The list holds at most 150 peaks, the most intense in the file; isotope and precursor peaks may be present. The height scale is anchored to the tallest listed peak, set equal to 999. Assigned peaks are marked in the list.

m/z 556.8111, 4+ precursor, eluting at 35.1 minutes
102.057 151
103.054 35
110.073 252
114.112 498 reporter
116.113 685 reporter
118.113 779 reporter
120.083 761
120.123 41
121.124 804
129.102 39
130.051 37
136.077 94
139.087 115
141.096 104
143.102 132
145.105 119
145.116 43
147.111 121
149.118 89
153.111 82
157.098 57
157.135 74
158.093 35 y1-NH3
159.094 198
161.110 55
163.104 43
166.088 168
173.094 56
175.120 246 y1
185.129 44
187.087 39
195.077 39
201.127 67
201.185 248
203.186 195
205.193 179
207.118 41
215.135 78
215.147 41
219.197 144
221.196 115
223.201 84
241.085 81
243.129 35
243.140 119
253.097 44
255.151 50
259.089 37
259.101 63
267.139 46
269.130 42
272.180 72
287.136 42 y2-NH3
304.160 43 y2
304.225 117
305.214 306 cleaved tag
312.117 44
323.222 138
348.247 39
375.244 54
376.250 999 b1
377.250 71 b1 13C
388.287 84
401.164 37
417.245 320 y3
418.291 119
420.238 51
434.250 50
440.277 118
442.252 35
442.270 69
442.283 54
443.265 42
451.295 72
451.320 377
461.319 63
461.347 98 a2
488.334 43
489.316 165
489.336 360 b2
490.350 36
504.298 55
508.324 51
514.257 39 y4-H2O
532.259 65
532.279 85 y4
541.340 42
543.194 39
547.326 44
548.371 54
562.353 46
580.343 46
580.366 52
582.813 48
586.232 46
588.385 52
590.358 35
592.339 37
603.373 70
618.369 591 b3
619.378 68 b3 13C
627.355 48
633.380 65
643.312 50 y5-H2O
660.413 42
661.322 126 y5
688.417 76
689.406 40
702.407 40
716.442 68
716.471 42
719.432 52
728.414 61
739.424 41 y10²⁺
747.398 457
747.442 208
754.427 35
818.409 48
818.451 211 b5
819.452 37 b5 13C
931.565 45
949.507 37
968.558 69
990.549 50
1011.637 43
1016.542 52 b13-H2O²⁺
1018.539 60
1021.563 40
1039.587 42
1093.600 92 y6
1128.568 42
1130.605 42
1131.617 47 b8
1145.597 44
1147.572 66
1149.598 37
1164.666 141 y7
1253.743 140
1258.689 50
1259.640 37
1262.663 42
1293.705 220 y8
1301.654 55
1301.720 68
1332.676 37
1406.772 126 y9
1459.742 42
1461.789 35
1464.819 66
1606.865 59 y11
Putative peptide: (+304.21)-ALEEALEAK(+304.21)EDLER
Posterior probability: 99%
Mass error: -2.5 ppm; Backbone bonds with an ion: 13 of 13; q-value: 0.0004; Observed mass: 2223.215 Da; Stretches of unproven order: none

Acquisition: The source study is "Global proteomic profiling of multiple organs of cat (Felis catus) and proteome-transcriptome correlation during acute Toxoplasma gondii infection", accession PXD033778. Sample: Felis catus. Sample conditions: time: 7 days post-infection. The peptides result from digestion with trypsin. Instrument | TripleTOF 5600.